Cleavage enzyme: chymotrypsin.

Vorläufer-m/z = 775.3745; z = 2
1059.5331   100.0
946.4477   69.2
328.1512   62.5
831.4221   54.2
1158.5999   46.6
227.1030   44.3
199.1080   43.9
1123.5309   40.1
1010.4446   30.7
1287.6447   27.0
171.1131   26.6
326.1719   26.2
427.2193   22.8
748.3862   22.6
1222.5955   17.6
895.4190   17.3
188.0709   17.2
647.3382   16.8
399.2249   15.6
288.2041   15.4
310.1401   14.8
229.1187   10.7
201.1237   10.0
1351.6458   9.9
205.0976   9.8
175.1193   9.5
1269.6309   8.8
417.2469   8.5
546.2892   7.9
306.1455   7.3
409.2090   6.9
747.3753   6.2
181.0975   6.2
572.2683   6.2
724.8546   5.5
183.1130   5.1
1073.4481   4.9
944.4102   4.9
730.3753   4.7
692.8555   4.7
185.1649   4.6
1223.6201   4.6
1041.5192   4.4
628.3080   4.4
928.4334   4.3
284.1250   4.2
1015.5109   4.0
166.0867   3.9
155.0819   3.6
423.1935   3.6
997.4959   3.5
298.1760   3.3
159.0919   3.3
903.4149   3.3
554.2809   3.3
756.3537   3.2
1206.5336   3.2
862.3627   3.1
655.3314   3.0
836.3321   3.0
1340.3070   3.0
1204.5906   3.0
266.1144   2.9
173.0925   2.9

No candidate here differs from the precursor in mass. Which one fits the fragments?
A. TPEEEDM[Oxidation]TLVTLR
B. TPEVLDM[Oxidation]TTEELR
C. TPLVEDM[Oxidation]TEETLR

The peptide is TPEVLDM[Oxidation]TTEELR (B).

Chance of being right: 99%
Annotation:
1059.5331: y9-CH4SO
946.4477: y8-CH4SO
328.1512: b3
831.4221: y7-CH4SO
1158.5999: y10-CH4SO
227.1030: internal PE
199.1080: b2
1123.5309: y9
1010.4446: y8
1287.6447: y11-CH4SO
171.1131: a2
326.1719: internal PEV
427.2193: b4
748.3862: y6
1222.5955: y10
895.4190: y7
647.3382: y5
399.2249: a4
288.2041: y2
310.1401: b3-H2O
229.1187: internal EV
201.1237: internal EV-CO
1351.6458: y11
175.1193: y1
417.2469: y3
546.2892: y4
409.2090: b4-H2O
181.0975: b2-H2O
724.8546: y12 2+
730.3753: y6-H2O
692.8555: y12-CH4SO 2+
903.4149: b8
554.2809: internal PEVLD
655.3314: b6
1204.5906: y10-H2O